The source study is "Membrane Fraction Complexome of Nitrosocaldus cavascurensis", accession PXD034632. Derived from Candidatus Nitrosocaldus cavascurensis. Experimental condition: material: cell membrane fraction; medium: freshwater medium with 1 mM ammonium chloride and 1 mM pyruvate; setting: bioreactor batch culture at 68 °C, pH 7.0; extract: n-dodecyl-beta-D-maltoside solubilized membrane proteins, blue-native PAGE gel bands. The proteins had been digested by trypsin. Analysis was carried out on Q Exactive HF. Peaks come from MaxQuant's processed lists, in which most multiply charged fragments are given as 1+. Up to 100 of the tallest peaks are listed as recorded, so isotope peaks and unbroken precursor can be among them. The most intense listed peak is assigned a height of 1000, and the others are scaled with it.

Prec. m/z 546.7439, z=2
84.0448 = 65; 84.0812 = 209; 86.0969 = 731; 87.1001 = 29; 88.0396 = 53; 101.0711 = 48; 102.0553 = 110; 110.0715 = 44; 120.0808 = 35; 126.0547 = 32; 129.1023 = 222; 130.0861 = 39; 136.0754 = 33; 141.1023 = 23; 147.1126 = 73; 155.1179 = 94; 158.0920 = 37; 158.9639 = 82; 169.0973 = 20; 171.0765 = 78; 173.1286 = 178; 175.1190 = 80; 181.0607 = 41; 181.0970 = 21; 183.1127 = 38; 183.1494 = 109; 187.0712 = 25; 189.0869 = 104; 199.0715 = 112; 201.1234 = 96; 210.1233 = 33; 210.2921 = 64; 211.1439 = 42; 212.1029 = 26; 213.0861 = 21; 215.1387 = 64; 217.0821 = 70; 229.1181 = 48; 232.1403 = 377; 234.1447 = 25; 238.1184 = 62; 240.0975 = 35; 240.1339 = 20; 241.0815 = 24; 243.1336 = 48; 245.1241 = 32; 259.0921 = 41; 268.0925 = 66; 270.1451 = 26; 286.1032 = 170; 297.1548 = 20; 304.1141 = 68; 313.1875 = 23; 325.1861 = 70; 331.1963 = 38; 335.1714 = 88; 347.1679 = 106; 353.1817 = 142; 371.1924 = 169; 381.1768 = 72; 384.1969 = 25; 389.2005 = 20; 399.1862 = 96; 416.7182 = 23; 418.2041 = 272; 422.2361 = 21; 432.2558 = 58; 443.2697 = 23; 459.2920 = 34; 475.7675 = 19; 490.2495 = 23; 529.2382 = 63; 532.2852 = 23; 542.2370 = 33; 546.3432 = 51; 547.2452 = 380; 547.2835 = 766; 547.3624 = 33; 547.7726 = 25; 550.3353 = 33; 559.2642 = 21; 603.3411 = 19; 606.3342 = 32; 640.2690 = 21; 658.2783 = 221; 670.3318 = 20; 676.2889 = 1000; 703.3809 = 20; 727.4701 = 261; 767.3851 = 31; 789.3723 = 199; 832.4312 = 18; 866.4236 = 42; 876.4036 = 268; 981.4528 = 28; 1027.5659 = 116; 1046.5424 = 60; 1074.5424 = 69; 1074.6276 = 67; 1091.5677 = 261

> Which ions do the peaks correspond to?
- imm(E-H2O), 84.0448
- imm(L/I), 86.0969
- imm(L/I)+i, 87.1001
- a1, 102.0553
- y1-NH3, 158.0920
- internal SI-CO, 173.1286
- y1, 175.1190
- internal SI-H2O, 183.1127
- internal AN[Deamidated], 187.0712
- a2, 189.0869
- b2-H2O, 199.0715
- internal SI, 201.1234
- internal IE-CO, 215.1387
- b2, 217.0821
- y2, 232.1403
- internal EE-H2O, 241.0815
- internal IE, 243.1336
- internal EE, 259.0921
- b3-H2O, 286.1032
- b3, 304.1141
- y3, 347.1679
- b4-H2O, 399.1862
- y4, 418.2041
- y5-H2O, 529.2382
- y6-H2O, 658.2783
- y6, 676.2889
- y7, 789.3723
- y8, 876.4036

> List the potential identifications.
1. ESSIEEAN[Deamidated]GR (99%)

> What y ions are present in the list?
y1, y2, y3, y4, y6, y7 and y8.

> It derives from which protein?
Poly(R)-hydroxyalkanoic acid synthase (phbC, A0A2K5APY0), residues 454 to 463.